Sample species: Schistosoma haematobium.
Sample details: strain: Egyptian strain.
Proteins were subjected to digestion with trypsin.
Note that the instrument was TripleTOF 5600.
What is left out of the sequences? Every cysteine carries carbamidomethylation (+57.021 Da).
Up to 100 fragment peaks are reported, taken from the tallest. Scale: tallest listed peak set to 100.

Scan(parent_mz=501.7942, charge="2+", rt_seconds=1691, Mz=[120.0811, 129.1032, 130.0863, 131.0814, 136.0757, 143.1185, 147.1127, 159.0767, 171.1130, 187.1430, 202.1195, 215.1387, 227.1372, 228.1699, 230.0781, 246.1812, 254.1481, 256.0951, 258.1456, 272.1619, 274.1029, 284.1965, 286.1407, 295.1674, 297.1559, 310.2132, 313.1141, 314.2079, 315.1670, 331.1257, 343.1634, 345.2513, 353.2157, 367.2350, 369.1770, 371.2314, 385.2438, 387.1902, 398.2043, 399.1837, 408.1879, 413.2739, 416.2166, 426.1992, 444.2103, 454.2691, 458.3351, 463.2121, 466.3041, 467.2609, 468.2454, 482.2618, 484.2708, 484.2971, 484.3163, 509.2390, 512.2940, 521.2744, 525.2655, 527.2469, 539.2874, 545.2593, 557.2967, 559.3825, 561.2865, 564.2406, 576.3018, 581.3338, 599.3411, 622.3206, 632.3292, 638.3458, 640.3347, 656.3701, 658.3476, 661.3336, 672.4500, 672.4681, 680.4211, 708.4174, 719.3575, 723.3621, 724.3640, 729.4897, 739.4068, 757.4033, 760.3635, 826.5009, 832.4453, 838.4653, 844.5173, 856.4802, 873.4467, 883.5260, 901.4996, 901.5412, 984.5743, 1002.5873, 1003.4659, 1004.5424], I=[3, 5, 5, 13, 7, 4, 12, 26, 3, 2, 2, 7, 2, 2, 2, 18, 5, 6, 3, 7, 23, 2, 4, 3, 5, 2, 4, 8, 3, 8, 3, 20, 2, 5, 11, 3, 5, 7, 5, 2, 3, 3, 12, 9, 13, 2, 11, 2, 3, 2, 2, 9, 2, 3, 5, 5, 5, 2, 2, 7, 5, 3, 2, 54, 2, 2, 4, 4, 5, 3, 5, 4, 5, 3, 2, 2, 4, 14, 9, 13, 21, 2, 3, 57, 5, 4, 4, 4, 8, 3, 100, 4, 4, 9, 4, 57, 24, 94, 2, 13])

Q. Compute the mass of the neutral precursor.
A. Subtract 1.00728 from the m/z and multiply the result by 2: 1001.574 Da.

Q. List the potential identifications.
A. TGDGLTIVVK
Reliability: 0.99

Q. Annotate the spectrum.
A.
- y8, 844.52
- precursor, 1002.59
- y7, 729.49
- y9, 901.54
- y5, 559.38
- b2, 159.08
- b3, 274.10
- y3, 345.25
- y2, 246.18
- y6, 672.47
- a2, 131.08
- b5, 444.21
- a5, 416.22
- y1, 147.11
- y4, 458.34
- y9-H2O, 883.53
- b5-H2O, 426.20
- int(TIV), 314.21
- b4, 331.13
- int(DGLT), 387.19
- int(LT), 215.14
- int(GLT), 272.16
- b6-H2O, 527.25
- b3-H2O, 256.10
- b7-H2O, 640.33
- y1-H2O, 129.10
- int(GLTI), 385.24
- b8-H2O, 739.41
- y1-NH3, 130.09
- y8-H2O, 826.50
- int(GL-CO), 143.12
- b9, 856.48
- int(DGL), 286.14
- b4-H2O, 313.11
- int(GL), 171.11
- int(GDGL), 343.16
- int(TIVV), 413.27
- b9-H2O, 838.47
- b6, 545.26
- int(GDG), 230.08
- b7, 658.35
- int(LT-CO), 187.14
- y2-H2O, 228.17

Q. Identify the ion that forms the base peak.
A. The ion y8 accounts for m/z 844.5173: the last 8 residues (DGLTIVVK), charge 1+.